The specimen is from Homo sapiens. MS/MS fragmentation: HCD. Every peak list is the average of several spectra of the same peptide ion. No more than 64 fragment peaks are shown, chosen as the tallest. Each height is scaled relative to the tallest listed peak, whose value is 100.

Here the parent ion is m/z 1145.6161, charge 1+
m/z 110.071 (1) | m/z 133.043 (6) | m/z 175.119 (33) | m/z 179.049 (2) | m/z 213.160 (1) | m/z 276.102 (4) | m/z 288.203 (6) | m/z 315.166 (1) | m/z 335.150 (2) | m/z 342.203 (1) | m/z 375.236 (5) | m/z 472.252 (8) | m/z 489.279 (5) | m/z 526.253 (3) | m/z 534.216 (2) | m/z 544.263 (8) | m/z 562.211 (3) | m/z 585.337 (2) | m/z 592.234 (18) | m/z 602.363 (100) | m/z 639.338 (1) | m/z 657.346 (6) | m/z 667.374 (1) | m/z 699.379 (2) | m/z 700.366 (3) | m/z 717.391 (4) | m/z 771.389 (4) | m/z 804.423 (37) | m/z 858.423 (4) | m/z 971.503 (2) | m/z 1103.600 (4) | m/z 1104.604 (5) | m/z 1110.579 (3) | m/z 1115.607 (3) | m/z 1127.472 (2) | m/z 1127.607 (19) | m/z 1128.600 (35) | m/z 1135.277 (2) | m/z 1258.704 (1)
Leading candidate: LVESDINSIR (confidence 50%); alternatively LVESDINSLR (confidence 50%)
I/L variants: identical fragment masses.
What each peak is, taking the likeliest candidate: y5 = 602.363 | y7 = 804.423 | p-NH3 = 1128.600 | y1 = 175.119 | p-H2O = 1127.607 | b5 = 544.263 | y2 = 288.203 | b6 = 657.346 | y4 = 489.279 | y3 = 375.236 | b8 = 858.423 | b7 = 771.389 | y6 = 717.391 | y6-NH3 = 700.366 | b5-H2O = 526.253 | y6-H2O = 699.379 | b9 = 971.503 | y5-NH3 = 585.337 | internal INS = 315.166 | b6-H2O = 639.338 | b2 = 213.160 | b3 = 342.203